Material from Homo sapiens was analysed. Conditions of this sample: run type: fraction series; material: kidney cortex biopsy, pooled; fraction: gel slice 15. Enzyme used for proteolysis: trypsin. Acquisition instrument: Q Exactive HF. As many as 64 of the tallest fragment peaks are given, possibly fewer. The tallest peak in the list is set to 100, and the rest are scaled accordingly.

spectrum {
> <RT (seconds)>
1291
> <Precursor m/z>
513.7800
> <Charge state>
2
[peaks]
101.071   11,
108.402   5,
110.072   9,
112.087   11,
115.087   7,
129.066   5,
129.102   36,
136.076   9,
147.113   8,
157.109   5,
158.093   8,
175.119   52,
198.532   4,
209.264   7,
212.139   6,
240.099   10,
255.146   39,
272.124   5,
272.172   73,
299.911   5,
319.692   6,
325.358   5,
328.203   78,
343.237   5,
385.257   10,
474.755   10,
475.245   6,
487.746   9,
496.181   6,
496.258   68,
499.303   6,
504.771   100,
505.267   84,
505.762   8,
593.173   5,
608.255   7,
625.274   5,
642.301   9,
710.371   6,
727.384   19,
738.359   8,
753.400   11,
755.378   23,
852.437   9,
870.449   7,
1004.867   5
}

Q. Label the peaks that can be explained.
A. 175.12 y1 +R | 272.17 y2 +P | 385.26 y3 +I | 499.30 y4 +N | 328.20 y5^2+ +R | 642.30 b5 | 755.38 b6 +I | 852.44 b7 +P | 157.11 y1-18 | 158.09 y1-17 | 255.15 y2-17 | 319.69 y5-17^2+ | 753.40 y6-17 | 240.10 b2-17 | 625.27 b5-17 | 738.36 b6-17 | 101.07 a1 | 727.38 a6 | 504.77 parent-18^2+ | 505.27 parent-17^2+ | 112.09 immonium R-17

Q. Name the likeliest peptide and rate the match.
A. QQDRNIPR - 90%

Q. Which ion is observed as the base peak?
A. The ion parent-18^2+ gives the peak at m/z 504.771; it corresponds to the whole peptide after loss of water.

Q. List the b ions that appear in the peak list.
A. b5, b6 and b7.

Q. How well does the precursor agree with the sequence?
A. The calculated m/z comes out at 513.7756, for an error of +8.6 ppm.